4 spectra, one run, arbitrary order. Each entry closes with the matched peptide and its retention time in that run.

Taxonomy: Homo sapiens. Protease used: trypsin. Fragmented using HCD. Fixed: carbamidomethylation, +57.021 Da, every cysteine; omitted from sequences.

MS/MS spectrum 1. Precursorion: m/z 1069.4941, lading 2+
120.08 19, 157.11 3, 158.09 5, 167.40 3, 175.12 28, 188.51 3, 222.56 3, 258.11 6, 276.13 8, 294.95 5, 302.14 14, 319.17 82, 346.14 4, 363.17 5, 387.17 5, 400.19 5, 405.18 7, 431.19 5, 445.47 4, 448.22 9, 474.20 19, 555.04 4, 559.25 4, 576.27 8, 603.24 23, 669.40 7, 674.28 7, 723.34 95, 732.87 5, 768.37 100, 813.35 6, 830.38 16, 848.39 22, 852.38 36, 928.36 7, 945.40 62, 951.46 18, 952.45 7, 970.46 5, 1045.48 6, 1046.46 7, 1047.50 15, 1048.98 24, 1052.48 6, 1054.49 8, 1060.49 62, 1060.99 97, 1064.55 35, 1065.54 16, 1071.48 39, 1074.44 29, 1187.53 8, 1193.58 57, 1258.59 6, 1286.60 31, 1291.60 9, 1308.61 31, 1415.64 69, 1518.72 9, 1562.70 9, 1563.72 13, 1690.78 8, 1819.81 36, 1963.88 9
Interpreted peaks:
- y1, 175.12
- y3, 319.17
- y4, 448.22
- y5, 576.27
- y6, 723.34
- y7, 852.38
- y8, 951.46
- y10, 1193.58
- y11, 1308.61
- y12++, 732.87
- y13++, 768.37
- y16++, 970.46
- b3, 346.14
- b4, 474.20
- b5, 603.24
- b6, 674.28
- b7, 830.38
- b8, 945.40
- b9, 1074.44
- b10, 1187.53
- b11, 1286.60
- b12, 1415.64
- b13, 1562.70
- b14, 1690.78
- b15, 1819.81
- b17, 1963.88
- y1-H2O, 157.11
- y1-NH3, 158.09
- y3-NH3, 302.14
- y4-NH3, 431.19
- y5-NH3, 559.25
- y9-NH3, 1047.50
- y13-NH3, 1518.72
- b7-NH3, 813.35
- parent-H2O++, 1060.49
- parent-NH3++, 1060.99
- internal-QE, 258.11
- internal-FQ, 276.13
- internal-SFQ, 363.17
- internal-FQE, 405.18
- imm. F, 120.08
- b13 isotope, 1563.72
Hits:
- [Gln->pyro-Glu]-QSFQEARDELVEFQEGSR 0.99
Recorded at 59.8 min

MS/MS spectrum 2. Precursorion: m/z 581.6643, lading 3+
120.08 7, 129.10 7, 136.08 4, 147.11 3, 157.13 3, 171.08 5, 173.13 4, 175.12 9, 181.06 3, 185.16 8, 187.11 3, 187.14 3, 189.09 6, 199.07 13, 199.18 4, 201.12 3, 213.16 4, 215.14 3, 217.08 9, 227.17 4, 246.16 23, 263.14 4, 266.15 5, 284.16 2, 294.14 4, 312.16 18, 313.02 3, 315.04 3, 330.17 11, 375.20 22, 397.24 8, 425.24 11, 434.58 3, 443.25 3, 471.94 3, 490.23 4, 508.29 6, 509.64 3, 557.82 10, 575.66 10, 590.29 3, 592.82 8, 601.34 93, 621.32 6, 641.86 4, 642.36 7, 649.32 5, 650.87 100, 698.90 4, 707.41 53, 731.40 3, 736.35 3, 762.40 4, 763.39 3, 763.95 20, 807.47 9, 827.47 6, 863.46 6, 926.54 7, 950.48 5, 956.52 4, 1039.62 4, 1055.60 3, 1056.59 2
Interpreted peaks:
- y1, 175.12
- y2, 246.16
- y3, 375.20
- y4, 490.23
- y6, 731.40
- y8++, 508.29
- y9++, 557.82
- y10++, 601.34
- y11++, 650.87
- y12++, 707.41
- y13++, 763.95
- y13+++, 509.64
- y14++, 807.47
- b2, 217.08
- b3, 330.17
- b4, 443.25
- y10-NH3++, 592.82
- y11-H2O++, 641.86
- y11-NH3++, 642.36
- y12-NH3++, 698.90
- b2-H2O, 199.07
- b3-H2O, 312.16
- b4-H2O, 425.24
- a2, 189.09
- parent-H2O+++, 575.66
- internal-SL-CO, 173.13
- internal-LV-CO, 185.16
- internal-VS, 187.11
- internal-LL-CO, 199.18
- internal-SL, 201.12
- internal-LV, 213.16
- internal-LL, 227.17
Hits:
- ESLLVSVQRLKDEAR 0.99
Recorded at 49.4 min

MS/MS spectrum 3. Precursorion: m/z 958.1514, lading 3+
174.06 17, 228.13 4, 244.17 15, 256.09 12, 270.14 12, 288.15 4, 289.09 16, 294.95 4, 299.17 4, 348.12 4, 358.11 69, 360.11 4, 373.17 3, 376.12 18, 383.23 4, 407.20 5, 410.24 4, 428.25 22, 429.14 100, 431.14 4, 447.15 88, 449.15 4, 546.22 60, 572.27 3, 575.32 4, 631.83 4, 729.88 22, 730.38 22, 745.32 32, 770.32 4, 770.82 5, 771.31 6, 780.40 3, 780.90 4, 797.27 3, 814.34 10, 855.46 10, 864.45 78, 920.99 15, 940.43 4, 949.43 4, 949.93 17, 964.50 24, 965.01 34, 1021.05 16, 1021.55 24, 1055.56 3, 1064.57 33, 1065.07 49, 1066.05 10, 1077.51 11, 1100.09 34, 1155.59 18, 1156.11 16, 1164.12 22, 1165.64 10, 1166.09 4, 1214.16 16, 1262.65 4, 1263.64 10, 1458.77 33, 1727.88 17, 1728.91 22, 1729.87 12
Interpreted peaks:
- y2, 244.17
- y4, 428.25
- y5, 575.32
- y10, 1077.51
- y12, 1262.65
- y12++, 631.83
- y14, 1458.77
- y14++, 729.88
- y15++, 780.40
- y17, 1727.88
- y17++, 864.45
- y18++, 920.99
- y19++, 964.50
- y20++, 1021.05
- y21++, 1064.57
- y22++, 1100.09
- y23++, 1164.12
- b1, 174.06
- b2, 289.09
- b3, 376.12
- b4, 447.15
- b5, 546.22
- b7, 745.32
- y4-H2O, 410.24
- y17-H2O++, 855.46
- y21-H2O++, 1055.56
- y23-NH3++, 1155.59
- b3-H2O, 358.11
- b4-H2O, 429.14
- b8-H2O, 814.34
- a3, 348.12
- internal-VQ, 228.13
- internal-PAT, 270.14
- internal-SLS, 288.15
- internal-AVQ, 299.17
- internal-DSAV, 373.17
- internal-LPAT, 383.23
- y14++ isotope, 730.38
- y15++ isotope, 780.90
- y19++ isotope, 965.01
- y20++ isotope, 1021.55
- y21++ isotope, 1065.07
Hits:
- [Acetyl]-MDSAVQASLSLPATPVGKGTENTFPSPK 0.99
Recorded at 59.0 min

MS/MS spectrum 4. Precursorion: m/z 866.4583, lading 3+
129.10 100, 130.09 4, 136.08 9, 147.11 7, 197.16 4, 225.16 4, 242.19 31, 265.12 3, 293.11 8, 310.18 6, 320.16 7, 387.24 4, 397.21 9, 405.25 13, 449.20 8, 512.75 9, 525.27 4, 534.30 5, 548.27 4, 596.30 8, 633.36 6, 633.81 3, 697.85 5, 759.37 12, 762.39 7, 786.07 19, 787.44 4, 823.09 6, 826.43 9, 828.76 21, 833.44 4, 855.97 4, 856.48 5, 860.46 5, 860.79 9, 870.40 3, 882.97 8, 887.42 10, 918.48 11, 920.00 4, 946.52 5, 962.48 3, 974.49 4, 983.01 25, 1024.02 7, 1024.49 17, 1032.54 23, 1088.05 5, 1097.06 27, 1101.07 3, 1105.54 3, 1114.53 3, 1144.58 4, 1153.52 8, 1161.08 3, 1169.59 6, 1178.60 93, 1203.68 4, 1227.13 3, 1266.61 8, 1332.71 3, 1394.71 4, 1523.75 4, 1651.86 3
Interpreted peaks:
- y1, 147.11
- y2, 310.18
- y3, 397.21
- y4, 525.27
- y5, 596.30
- y6, 759.37
- y7, 887.42
- y8, 1024.49
- y8++, 512.75
- y9, 1153.52
- y10, 1266.61
- y10++, 633.81
- y11, 1394.71
- y11++, 697.85
- y12, 1523.75
- y13, 1651.86
- y13++, 826.43
- y14++, 882.97
- y15++, 918.48
- y16++, 983.01
- y17++, 1032.54
- y18++, 1097.06
- y19++, 1178.60
- y19+++, 786.07
- y20+++, 828.76
- b2, 242.19
- b3, 405.25
- b4, 534.30
- b5, 633.36
- b7, 833.44
- b8, 946.52
- b10, 1203.68
- b13++, 787.44
- b14++, 855.97
- b15++, 920.00
- b18++, 1101.07
- b19++, 1144.58
- y1-H2O, 129.10
- y1-NH3, 130.09
- y7-NH3, 870.40
- y16-NH3++, 974.49
- y17-NH3++, 1024.02
- y18-H2O++, 1088.05
- y19-H2O++, 1169.59
- b2-NH3, 225.16
- b3-H2O, 387.24
- parent-H2O+++, 860.46
- parent-NH3+++, 860.79
- internal-YE-CO, 265.12
- internal-YE, 293.11
- imm. Y, 136.08
Hits:
- LKYEVEALKEKLEHQYAQSYK 0.99
Recorded at 48.8 min